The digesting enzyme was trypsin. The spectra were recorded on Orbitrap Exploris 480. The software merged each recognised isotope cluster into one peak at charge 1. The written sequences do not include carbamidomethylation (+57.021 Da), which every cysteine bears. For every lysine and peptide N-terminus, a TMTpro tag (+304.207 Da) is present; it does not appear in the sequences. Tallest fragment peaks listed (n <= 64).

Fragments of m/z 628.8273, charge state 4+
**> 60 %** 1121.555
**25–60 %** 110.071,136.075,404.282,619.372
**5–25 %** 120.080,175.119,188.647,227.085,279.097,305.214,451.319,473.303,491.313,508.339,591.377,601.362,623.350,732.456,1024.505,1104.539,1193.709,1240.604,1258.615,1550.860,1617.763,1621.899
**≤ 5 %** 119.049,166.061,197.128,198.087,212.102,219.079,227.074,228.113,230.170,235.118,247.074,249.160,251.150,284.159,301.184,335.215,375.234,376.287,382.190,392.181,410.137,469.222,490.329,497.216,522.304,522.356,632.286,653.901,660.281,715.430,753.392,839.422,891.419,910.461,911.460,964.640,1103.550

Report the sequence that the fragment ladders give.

At charge 4+, a precursor m/z of 628.8273 gives a neutral mass of 2511.280 Da.

y-ion series, C-terminus onward, starting at 19.018 (water plus a proton):
y1 175.119: +156.101 = R
y3 375.234: +200.115 = maybe L/I + S, or T + V; order not shown
y4 522.304: +147.070 = F
y5 623.350: +101.046 = T
y7 839.422: +216.072 = maybe D + T, or E + S; order not shown
y8 910.461: +71.039 = A
y9 1024.505: +114.044 = N
y10 1121.555: +97.050 = P
y11 1258.615: +137.060 = H
y? 1617.763: +359.148 = residues left unassigned
From the last y ion up to MH+: 894.52 = residues left unassigned

Beginning at a proton (1.007), read the b ions from the N-terminus:
b1 404.282: +403.275 = V with the terminal +304.21
b2 491.313: +87.031 = S
b3 619.372: +128.059 = Q
b4 732.456: +113.084 = L/I

From b 732.456, y 1617.763 and the neutral mass: 163.08 = Y

So far the sequence reads VSQLY[359.148]HPNA[216.072]TF[200.115]R, with masses in place of the unread parts. Mass does not tell L from I, so L stands for either.

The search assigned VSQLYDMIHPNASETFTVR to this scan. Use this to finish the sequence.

The gap of 359.148 is DMI, calculated 359.151.
The gap of 216.072 is SE, calculated 216.075.
The gap of 200.115 is TV, calculated 200.116.
Peptide mass: 2511.275 Da (calculated).

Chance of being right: 0.99
Explained peaks: 175.119 = y1; 375.234 = y3; 522.304 = y4; 623.350 = y5; 839.422 = y7; 910.461 = y8; 1024.505 = y9; 1121.555 = y10; 1258.615 = y11; 1617.763 = y14; 404.282 = b1; 491.313 = b2; 619.372 = b3; 732.456 = b4; 1103.550 = y10-H2O; 1104.539 = y10-NH3; 1240.604 = y11-H2O; 473.303 = b2-H2O; 601.362 = b3-H2O; 715.430 = b4-NH3; 376.287 = a1; 591.377 = a3; 212.102 = internal-PN; 219.079 = internal-DM-CO; 235.118 = internal-HP; 247.074 = internal-DM; 251.150 = internal-IH; 279.097 = internal-YD; 382.190 = internal-MIH; 392.181 = internal-LYD; 410.137 = internal-YDM; 497.216 = internal-DMIH; 110.071 = immonium H; 120.080 = immonium F; 136.075 = immonium Y; 305.214 = whole tag; 911.460 = y8 13C